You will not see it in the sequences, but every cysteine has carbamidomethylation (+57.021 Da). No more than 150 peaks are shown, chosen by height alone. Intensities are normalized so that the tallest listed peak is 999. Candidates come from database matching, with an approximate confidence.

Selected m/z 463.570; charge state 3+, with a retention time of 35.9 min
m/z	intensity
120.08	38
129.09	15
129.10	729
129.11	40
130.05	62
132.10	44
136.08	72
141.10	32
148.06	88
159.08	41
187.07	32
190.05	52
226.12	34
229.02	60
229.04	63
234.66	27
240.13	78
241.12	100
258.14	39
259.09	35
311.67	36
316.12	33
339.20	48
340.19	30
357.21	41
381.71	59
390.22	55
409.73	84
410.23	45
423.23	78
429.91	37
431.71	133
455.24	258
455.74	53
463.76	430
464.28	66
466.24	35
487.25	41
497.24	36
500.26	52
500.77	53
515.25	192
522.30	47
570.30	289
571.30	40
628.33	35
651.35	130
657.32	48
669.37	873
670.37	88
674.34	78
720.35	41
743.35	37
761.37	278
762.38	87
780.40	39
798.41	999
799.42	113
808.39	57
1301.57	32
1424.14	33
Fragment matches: y6 (761.37), b5 (515.25), y1 (148.06), y6 M+1 (762.38), y5 (674.34), y1-H2O (130.05), b9++ M+1 (500.77), b9++ (500.26), y5-NH3 (657.32), a5 (487.25), immonium R (129.11), b5-H2O (497.24), b6 (628.33), y2-H2O (259.09), b2-H2O (226.12)
Top hit: KDAEALSQRLEE [highly likely]
Formula: C57H97N17O23; Theoretical neutral mass: 1387.6943 Da; Intensity explained: 17%; Cleavages seen: 5 of 11; Protein's organism: Homo sapiens; Observed mass: 1387.688 Da; Order not shown by the fragments: K1-A5, Q8-R9, L10-E11

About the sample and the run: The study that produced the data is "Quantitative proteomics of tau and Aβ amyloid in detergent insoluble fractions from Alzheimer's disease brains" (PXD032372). Species sampled: Homo sapiens. Sample conditions: material: frontal cortex; clinical group: Alzheimer's disease. Protease: Lys-N. How were the spectra acquired? On Orbitrap Eclipse, using HCD.